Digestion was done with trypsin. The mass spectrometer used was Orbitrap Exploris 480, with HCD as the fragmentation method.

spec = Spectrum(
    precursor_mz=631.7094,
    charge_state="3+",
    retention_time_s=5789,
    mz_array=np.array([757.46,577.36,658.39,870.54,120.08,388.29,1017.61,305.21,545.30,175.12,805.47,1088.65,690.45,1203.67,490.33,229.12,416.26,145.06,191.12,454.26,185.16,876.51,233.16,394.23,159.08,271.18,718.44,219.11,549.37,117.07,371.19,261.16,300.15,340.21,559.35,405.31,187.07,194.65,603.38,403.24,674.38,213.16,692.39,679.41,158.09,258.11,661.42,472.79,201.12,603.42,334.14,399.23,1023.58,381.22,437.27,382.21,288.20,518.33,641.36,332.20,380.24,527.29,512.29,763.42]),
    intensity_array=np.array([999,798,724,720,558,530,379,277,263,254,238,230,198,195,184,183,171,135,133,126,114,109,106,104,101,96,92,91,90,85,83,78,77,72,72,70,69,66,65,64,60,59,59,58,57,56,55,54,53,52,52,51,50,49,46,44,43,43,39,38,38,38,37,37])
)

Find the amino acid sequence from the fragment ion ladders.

At charge 3+, a precursor m/z of 631.7094 gives a neutral mass of 1892.106 Da.

From the C-terminus, the y series, with water plus one proton (19.018) as its origin:
y1 175.12: +156.10 = R
y2 288.20: +113.08 = L/I
y3 416.26: +128.06 = Q
y4 545.30: +129.04 = E
y5 658.39: +113.09 = L/I
y6 757.46: +99.07 = V
y7 870.54: +113.08 = L/I
y8 1017.61: +147.07 = F
y9 1088.65: +71.04 = A
y10 1203.67: +115.02 = D
From the last y ion to the intact peptide (MH+): 689.44 = a gap, left open

Stepping through the b ions from the N-terminus, beginning from a proton (1.007):
b2 145.06: +144.05 = a gap, perhaps G + S
b3 577.36: +432.30 = K(+304.21)
b4 690.45: +113.09 = L/I
b5 805.47: +115.02 = D
b6 876.51: +71.04 = A
b7 1023.58: +147.07 = F

Result: [144.05 Da]K[TMTpro]LDAFLVLEQLR, incomplete where a mass is shown. L is written for L/I.

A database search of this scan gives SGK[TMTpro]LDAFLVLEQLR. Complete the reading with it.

SG weighs 144.053, for the gap of 144.05.
Its calculated mass is 1892.106 Da, and the precursor gives 1892.106.

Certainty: confident, 99%
Peak labels: 757.46 [y6], 577.36 [b3], 658.39 [y5], 870.54 [y7], 120.08 [imm(F)], 1017.61 [y8], 305.21 [intact tag], 545.30 [y4], 175.12 [y1], 805.47 [b5], 1088.65 [y9], 690.45 [b4], 1203.67 [y10], 490.33 [int GK[TMTpro]], 229.12 [int LD], 416.26 [y3], 145.06 [b2], 191.12 [int AF-CO], 185.16 [int LV-CO], 876.51 [b6], 233.16 [int FL-CO], 394.23 [b5-H2O^2], 159.08 [int DA-CO], 271.18 [y2-NH3], 718.44 [int GK[TMTpro]LD], 219.11 [int AF], 549.37 [a3], 117.07 [a2], 371.19 [int LEQ], 261.16 [int FL], 300.15 [int LDA], 559.35 [b3-H2O], 187.07 [int DA], 403.24 [b5^2], 213.16 [int LV], 158.09 [y1-NH3], 258.11 [int EQ], 661.42 [int K[TMTpro]LD], 201.12 [int LD-CO], 603.42 [int GK[TMTpro]L], 334.14 [int DAF], 399.23 [y3-NH3], 1023.58 [b7], 288.20 [y2], 641.36 [y5-NH3], 332.20 [int AFL], 527.29 [y4-H2O], 512.29 [b7^2]